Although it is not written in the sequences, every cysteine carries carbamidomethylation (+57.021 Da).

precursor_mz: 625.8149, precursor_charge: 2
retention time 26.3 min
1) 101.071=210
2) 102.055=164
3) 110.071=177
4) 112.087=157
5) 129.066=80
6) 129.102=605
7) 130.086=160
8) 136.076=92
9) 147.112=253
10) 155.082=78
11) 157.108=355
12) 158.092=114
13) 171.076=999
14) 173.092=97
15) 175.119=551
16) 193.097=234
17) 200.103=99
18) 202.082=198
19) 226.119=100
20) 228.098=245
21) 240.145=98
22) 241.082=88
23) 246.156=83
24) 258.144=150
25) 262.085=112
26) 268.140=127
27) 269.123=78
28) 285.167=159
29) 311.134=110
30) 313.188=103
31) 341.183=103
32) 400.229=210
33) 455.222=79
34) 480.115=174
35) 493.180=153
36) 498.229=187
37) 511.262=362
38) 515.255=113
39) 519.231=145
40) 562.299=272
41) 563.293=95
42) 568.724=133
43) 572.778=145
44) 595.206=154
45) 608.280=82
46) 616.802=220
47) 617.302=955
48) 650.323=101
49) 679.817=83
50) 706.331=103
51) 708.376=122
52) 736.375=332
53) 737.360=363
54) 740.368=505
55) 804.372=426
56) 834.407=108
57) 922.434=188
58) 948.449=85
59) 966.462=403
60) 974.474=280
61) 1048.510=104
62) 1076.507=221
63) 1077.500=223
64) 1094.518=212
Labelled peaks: 175.119 is y1 +R, 515.255 is y5, 740.368 is y8 +PGA, 966.462 is y10 +PE, 1094.518 is y11 +Q, 285.167 is b2 +RQ, 511.262 is b4 +PE, 736.375 is b7 +PGA, 1076.507 is b11, 157.108 is y1-H2O, 158.092 is y1-NH3, 498.229 is y5-NH3, 948.449 is y10-H2O, 1077.500 is y11-NH3, 268.140 is b2-NH3, 708.376 is a7, 1048.510 is a11, 616.802 is p-H2O^2, 617.302 is p-NH3^2, 226.119 is int(PGA), 101.071 is imm Q, 102.055 is imm E, 112.087 is imm R-NH3
Ranking:
  RQPEPGAPGGER	90%
PTMs: none; Calculated monoisotopic mass: 1249.6163 Da; Explained intensity: 44%; From protein: Proton myo-inositol cotransporter (Slc2a13, Q3UHK1); Residues: 26-37
Further peaks fit a co-eluting peptide: EAQGQSSYPQR, 2+, precursor 625.79. Ions: 400.229 is y3, 563.293 is y4, 650.323 is y5, 737.360 is y6, 922.434 is y8

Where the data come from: The sample comes from Mus musculus. Experimental condition: genotype: wild type. Digested with trypsin. Acquisition: HCD on Q Exactive Plus.